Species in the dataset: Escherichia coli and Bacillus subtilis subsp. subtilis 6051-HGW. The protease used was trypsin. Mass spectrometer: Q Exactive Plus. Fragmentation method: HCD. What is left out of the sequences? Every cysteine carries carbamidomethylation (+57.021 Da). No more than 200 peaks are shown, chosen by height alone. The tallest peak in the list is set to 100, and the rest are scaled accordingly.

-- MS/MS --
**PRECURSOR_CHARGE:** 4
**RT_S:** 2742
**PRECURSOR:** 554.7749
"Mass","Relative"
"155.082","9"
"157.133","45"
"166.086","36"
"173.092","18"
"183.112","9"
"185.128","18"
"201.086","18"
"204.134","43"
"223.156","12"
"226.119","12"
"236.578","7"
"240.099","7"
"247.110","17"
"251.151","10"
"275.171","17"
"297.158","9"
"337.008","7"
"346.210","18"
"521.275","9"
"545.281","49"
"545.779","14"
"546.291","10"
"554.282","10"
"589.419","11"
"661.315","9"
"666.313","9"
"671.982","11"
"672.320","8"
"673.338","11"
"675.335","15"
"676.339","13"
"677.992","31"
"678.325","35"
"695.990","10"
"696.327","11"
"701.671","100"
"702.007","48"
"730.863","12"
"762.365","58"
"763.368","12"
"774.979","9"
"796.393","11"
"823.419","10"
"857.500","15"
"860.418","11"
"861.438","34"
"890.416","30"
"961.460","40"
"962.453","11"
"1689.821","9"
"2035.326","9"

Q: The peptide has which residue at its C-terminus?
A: Lysine (K).

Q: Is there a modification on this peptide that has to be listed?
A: No modification to report.

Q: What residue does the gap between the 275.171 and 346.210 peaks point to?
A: The residue matching the gap of 71.039 is alanine (A), residue mass 71.037.

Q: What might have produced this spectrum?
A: IAEEQGKDAANKAQSEAEAAGK (99%)

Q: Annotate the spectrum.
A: 157.133 is a2 | 173.092 is int(AE-CO) | 185.128 is b2 | 201.086 is int(AE) | 204.134 is y2 | 275.171 is y3 | 346.210 is y4 | 545.281 is y11^2+ | 545.779 is y11^2+ M+1 | 673.338 is y14^2+ | 675.335 is y7 | 676.339 is y7 M+1 | 677.992 is y20^3+ | 678.325 is y20^3+ M+1 | 701.671 is y21^3+ | 702.007 is y21^3+ M+1 | 730.863 is y15^2+ | 762.365 is y8 | 763.368 is y8 M+1 | 823.419 is y17^2+ | 890.416 is y9 | 961.460 is y10

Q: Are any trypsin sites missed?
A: 2, namely after K7 and K12.

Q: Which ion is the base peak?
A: m/z 701.671, ion y21^3+, the last 21 residues (AEEQGKDAANKAQSEAEAAGK), charge 3+.

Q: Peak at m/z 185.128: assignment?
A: The ion at m/z 185.128 is b2, corresponding to the first 2 residues (IA), charge 1+.